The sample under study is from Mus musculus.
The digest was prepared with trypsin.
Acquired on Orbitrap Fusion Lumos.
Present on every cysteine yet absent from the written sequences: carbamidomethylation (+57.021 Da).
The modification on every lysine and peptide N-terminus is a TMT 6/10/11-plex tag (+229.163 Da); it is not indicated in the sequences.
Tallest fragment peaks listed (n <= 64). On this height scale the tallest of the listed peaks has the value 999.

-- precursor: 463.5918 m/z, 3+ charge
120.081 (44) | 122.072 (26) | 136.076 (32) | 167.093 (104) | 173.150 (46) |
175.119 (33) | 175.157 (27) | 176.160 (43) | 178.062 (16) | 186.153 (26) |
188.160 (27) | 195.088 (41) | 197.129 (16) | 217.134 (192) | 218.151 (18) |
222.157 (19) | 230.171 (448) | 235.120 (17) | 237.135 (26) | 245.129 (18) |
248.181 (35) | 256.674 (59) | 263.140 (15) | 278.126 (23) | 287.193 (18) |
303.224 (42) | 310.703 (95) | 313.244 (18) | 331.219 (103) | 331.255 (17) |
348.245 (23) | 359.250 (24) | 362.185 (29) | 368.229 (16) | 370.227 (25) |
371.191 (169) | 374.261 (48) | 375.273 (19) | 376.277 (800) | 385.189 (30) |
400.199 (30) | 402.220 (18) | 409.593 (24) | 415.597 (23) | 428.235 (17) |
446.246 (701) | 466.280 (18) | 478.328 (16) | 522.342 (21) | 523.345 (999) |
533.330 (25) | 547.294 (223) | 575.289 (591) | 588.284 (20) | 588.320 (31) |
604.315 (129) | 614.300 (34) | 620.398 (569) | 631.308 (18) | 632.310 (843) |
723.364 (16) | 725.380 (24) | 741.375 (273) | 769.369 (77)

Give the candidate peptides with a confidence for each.
TDEGHPFK
Certainty: good

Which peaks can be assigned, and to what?
523.345 = y2 | 632.310 = b4 | 376.277 = y1 | 446.246 = b2 | 575.289 = b3 | 620.398 = y3 | 230.171 = whole tag | 741.375 = a5 | 547.294 = a3 | 217.134 = internal-PF-28 | 604.315 = a4 | 167.093 = internal-GH-28 | 331.219 = b1 | 310.703 = y3^2 | 769.369 = b5 | 120.081 = immonium F | 303.224 = a1 | 195.088 = internal-GH | 614.300 = b4-18 | 385.189 = b5^2 | 359.250 = y1-17 | 245.129 = internal-PF | 235.120 = internal-HP | 428.235 = b2-18

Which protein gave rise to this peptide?
Reticulon-1 (Rtn1, Q8K0T0), residues 655 to 662.

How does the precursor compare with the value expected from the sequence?
A theoretical m/z of 463.5907 puts the error at +2.5 ppm.

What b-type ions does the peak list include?
b1, b2, b3, b4 and b5.

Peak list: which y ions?
y1, y2 and y3.